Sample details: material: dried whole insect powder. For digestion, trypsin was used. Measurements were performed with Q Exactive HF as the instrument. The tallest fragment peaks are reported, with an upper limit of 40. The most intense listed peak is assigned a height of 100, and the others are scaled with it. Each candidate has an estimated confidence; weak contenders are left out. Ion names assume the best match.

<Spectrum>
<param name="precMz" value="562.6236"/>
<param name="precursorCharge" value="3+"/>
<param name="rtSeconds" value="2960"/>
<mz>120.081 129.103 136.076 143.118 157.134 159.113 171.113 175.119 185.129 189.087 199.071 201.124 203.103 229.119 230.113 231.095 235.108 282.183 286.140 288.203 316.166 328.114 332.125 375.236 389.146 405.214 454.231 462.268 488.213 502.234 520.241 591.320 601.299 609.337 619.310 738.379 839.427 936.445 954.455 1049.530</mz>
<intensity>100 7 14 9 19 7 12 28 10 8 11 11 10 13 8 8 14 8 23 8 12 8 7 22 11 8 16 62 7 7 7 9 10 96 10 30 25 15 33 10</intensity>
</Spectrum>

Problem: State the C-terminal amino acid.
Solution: It is arginine (R).

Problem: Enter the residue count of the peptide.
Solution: Its length is 15 residues.

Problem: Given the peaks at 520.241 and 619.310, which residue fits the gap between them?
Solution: The peaks are 99.069 apart, matching valine (V) with residue mass 99.068.

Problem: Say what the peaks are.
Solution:
175.119: y1 +R
288.203: y2 +I
375.236: y3 +S
462.268: y4 +S
609.337: y5 +F
738.379: y6 +E
839.427: y7 +T
954.455: y8 +D
171.113: b2 +LG
286.140: b3 +D
520.241: b5 +FS
619.310: b6 +V
936.445: y8-H2O
1049.530: y9-H2O
502.234: b5-H2O
601.299: b6-H2O
143.118: a2
201.124: internal SI
229.119: internal ID
235.108: internal FS
120.081: Imm-F

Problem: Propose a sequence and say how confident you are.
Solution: LGDFSVIDTEFSSIR
Chance of being right: 0.99
Alternatives: -